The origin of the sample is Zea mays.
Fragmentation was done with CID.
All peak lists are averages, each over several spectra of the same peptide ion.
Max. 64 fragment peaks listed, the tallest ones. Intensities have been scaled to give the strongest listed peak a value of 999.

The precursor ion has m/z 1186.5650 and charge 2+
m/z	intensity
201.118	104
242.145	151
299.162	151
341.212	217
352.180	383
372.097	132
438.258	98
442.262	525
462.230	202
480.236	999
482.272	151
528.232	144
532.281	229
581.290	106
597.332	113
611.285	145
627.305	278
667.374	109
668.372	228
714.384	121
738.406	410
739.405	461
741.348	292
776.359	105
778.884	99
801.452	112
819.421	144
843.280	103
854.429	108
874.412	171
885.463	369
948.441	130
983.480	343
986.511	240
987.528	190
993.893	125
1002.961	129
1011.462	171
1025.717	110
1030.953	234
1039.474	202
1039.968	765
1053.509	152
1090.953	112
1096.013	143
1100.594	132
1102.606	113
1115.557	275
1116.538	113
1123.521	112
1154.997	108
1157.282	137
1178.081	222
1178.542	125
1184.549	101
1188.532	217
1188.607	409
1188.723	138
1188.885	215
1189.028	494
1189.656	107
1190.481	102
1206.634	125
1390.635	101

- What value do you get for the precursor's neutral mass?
  Mass (neutral) 2371.115 Da, computed as (m/z − 1.00728) × 2.

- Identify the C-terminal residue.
  Tyrosine [Y].

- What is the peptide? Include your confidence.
  LQVTPGAAFTEC[+57.0215]NELNFQGLY
Estimated confidence: 0.99

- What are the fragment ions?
  242.145: b2
299.162: internal QGL
341.212: b3
352.180: y3
442.262: b4
462.230: y4-H2O
480.236: y4
627.305: y5
667.374: b7
738.406: b8
741.348: y6
854.429: y7
885.463: b9
983.480: y8
986.511: b10
987.528: b10 isotope
1115.557: b11

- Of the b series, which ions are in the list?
  b2, b3, b4, b7, b8, b9, b10 and b11.

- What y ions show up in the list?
  y3, y4, y5, y6, y7 and y8.

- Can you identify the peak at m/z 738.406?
  m/z 738.406: b8, the first 8 residues (LQVTPGAA), charge 1+.